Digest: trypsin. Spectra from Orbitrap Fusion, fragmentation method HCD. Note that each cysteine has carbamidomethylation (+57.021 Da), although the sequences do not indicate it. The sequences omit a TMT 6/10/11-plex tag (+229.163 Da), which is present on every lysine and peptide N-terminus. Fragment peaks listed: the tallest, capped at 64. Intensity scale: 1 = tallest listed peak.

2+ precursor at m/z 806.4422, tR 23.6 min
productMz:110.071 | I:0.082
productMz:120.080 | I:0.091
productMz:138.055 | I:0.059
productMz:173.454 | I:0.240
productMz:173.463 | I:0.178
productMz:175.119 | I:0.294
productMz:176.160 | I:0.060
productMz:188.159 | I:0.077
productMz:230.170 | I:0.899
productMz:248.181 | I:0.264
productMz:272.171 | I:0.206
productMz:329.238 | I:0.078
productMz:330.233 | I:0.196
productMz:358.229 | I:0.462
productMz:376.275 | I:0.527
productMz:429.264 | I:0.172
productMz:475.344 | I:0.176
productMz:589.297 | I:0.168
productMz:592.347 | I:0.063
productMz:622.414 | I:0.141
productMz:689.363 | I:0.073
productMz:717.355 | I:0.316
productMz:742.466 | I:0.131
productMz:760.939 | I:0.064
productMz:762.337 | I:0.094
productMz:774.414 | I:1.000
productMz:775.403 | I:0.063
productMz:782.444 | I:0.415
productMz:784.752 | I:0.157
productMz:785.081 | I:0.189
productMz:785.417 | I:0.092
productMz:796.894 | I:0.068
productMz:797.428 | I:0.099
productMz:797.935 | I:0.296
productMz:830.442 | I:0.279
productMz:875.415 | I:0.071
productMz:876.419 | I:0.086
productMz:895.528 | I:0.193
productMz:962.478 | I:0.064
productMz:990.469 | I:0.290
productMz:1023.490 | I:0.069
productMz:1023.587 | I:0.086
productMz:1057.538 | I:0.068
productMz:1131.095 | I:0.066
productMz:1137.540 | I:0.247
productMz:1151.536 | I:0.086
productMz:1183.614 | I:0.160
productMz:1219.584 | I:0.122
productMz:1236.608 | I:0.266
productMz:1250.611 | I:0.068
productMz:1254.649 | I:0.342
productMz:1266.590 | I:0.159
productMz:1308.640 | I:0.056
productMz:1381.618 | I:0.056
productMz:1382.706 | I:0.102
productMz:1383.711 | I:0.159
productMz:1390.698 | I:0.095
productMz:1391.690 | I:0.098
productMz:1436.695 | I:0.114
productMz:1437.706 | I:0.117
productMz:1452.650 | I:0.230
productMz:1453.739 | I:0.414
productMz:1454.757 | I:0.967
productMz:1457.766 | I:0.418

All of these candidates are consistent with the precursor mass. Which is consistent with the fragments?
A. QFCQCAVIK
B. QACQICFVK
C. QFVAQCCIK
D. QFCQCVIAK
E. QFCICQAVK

Result: B, QACQICFVK. Totals of matched b and y ions: 5 for A, 16 for B, 4 for C, 5 for D and 6 for E.

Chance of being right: 0.99
What each peak is: 120.080 [imm. F], 230.170 [whole tag], 330.233 [a1], 358.229 [b1], 376.275 [y1], 429.264 [b2], 475.344 [y2], 589.297 [b3], 622.414 [y3], 689.363 [a4], 717.355 [b4], 782.444 [y4], 797.428 [prec-H2O^2], 797.935 [prec-NH3^2], 830.442 [b5], 895.528 [y5], 962.478 [a6], 990.469 [b6], 1023.587 [y6], 1137.540 [b7], 1183.614 [y7], 1219.584 [b8-NH3], 1236.608 [b8], 1254.649 [y8]